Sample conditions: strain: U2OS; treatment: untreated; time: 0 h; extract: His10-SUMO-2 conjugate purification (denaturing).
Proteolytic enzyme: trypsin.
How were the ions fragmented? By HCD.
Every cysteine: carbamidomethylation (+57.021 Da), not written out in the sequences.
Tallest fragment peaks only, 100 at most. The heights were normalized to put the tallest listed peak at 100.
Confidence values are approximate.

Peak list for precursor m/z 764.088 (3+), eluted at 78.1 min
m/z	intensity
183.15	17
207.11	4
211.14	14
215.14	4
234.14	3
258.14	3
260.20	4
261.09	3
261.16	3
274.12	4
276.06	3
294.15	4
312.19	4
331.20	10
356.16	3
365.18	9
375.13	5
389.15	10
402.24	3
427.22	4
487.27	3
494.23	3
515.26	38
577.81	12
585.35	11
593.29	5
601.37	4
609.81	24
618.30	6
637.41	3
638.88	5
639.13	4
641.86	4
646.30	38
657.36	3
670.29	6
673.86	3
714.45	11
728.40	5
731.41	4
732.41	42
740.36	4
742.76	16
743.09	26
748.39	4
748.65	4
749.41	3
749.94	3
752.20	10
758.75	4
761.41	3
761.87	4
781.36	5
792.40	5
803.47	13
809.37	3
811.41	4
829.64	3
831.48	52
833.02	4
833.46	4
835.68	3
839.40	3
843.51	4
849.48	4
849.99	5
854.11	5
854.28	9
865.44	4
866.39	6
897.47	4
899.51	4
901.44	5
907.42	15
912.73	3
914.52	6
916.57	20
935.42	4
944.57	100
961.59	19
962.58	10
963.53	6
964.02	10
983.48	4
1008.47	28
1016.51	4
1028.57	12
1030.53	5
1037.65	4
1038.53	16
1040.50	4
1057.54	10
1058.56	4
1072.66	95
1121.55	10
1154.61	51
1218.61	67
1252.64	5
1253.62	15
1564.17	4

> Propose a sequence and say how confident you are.
IFRLSDVLKPLTDAQVEAM[Oxidation]K, confident

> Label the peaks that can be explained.
183.15: int. PL-CO, 211.14: int. PL, 215.14: int. LT, 261.16: b2, 294.15: y2, 312.19: int. PLT, 365.18: y3, 427.22: int. PLTD, 494.23: y4, 577.81: y11-CH4SO++, 585.35: b10++, 593.29: y5, 609.81: y11++, 657.36: y6-CH4SO, 673.86: y12++, 728.40: y7-CH4SO, 732.41: b6, 742.76: precursor-CH4SO+++, 743.09: precursor-CH4SO+++ iso1, 749.94: b13++, 792.40: y7, 831.48: b7, 849.48: b15++, 907.42: y8, 916.57: a8, 944.57: b8, 963.53: b17++, 1008.47: y9, 1072.66: b9, 1121.55: y10, 1154.61: y11-CH4SO, 1218.61: y11

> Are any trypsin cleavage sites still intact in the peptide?
1, C-terminal to R3.

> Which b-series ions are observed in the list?
b2, b6, b7, b8, b9, b10, b13, b15 and b17.

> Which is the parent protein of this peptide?
Symplekin (SYMPK, Q92797), residues 543 to 562.

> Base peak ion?
That peak, m/z 944.57, is b8: the first 8 residues (IFRLSDVL), charge 1+.